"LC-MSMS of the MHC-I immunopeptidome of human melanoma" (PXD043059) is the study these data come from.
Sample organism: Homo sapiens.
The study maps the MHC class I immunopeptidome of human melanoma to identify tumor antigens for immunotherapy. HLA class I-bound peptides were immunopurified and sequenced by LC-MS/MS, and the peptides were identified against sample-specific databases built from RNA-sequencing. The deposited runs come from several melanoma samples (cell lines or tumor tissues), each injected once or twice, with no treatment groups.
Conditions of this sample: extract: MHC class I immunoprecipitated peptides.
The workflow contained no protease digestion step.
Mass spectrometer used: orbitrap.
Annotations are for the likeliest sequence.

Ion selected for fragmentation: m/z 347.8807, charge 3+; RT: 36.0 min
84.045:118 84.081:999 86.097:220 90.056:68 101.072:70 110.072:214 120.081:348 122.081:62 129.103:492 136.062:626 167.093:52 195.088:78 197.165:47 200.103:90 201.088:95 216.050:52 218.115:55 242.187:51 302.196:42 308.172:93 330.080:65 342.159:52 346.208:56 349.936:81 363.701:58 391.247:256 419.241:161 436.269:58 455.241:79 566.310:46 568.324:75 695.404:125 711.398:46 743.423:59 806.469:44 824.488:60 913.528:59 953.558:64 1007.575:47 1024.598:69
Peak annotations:
90.056,y1 +A
218.115,y2 +Q
346.208,y3 +K
743.423,y6 +HFL
913.528,y8 +LG
242.187,b2 +KL
436.269,b4 +GH
200.103,y2-H2O
201.088,y2-NH3
363.701,y6-NH3²⁺
419.241,b4-NH3
566.310,b5-NH3
308.172,internal LGH
342.159,internal GHF
455.241,internal LGHF
84.045,immonium Q-NH3
84.081,immonium K-NH3
86.097,immonium L/I
101.072,immonium Q
110.072,immonium H
120.081,immonium F
First choice: KLGHFLKQA
Confidence in the match: very high
Mods: none
Theoretical neutral mass: 1040.6131 Da
Explained intensity: 56%
Protein match: HBS1-like protein (HBS1L, Q9Y450)
Protein positions: 424-432